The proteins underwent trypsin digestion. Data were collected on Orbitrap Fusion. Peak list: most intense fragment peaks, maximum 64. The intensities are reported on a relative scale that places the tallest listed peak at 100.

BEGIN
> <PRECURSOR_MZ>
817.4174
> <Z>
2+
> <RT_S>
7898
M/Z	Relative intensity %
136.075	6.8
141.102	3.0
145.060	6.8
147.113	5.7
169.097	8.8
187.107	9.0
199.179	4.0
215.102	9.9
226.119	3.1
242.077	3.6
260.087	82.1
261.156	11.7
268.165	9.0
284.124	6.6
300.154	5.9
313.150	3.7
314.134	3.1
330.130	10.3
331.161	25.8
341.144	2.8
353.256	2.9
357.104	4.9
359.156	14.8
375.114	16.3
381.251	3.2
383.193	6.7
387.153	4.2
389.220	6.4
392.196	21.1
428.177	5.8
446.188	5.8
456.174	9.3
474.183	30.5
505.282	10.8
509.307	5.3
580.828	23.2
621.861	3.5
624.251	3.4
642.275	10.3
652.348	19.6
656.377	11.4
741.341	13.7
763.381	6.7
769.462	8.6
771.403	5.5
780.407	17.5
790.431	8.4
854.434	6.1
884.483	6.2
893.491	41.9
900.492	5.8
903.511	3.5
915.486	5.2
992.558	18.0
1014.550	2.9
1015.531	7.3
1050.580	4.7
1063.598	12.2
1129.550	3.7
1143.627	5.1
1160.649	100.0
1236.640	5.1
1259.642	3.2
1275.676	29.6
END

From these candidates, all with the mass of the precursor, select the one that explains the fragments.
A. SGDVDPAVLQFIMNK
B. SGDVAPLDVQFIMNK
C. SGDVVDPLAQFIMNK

A, peptide SGDVDPAVLQFIMNK. b and y ion matches: 19 for A, 12 for B and 12 for C.

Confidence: 0.99
Ions assigned:
- 1160.649: y10
- 260.087: b3
- 893.491: y7
- 474.183: b5
- 1275.676: y11
- 331.161: a4
- 580.828: y10++
- 392.196: y3
- 652.348: y5
- 992.558: y8
- 780.407: y6
- 359.156: b4
- 741.341: b8
- 1063.598: y9
- 261.156: y2
- 656.377: PAVLQF internal
- 505.282: y4
- 330.130: DVD internal
- 642.275: b7
- 215.102: DV internal
- 456.174: b5-H2O
- 268.165: PAV internal
- 187.107: DV-CO internal
- 169.097: PA internal
- 145.060: b2
- 383.193: VDPA internal
- 763.381: y6-NH3
- 284.124: DPA internal
- 389.220: LQF internal
- 446.188: a5
- 147.113: y1
- 509.307: PAVLQ internal
- 1143.627: y10-NH3
- 387.153: GDVD internal
- 1129.550: b11
- 242.077: b3-H2O
- 381.251: PAVL internal
- 141.102: PA-CO internal
- 341.144: b4-H2O